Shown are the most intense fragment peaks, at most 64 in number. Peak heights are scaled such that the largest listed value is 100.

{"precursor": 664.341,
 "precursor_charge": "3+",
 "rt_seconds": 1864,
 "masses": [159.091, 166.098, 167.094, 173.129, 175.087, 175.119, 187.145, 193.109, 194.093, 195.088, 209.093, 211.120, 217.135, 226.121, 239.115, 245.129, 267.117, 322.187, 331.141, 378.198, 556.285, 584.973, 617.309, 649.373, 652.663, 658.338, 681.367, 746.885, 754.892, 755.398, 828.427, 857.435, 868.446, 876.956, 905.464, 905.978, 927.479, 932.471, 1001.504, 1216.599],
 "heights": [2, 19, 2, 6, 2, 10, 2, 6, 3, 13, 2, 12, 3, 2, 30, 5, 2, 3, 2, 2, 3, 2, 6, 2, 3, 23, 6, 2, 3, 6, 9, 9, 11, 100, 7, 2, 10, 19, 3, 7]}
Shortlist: {"HTPFFKGYRPQFYFR": "99%"}
Modifications: none
Elemental formula: C99H131N25O20
Intensity explained: 70%
Bonds covered: 9 of 14
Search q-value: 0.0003
Assignments: 175.119 y1 | 211.120 a2 | 217.135 internal PF-CO | 226.121 internal PQ | 239.115 b2 | 245.129 internal PF | 322.187 y2 | 584.973 y13+++ | 617.309 y9++ | 658.338 prec-H2O+++ | 681.367 y10++ | 754.892 y11++ | 828.427 y12++ | 857.435 y6 | 868.446 y13-NH3++ | 876.956 y13++ | 927.479 y14++ | 1216.599 y9-NH3

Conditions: Enzymatic digestion was performed using trypsin. Precursors were fragmented using HCD; instrument: Q Exactive.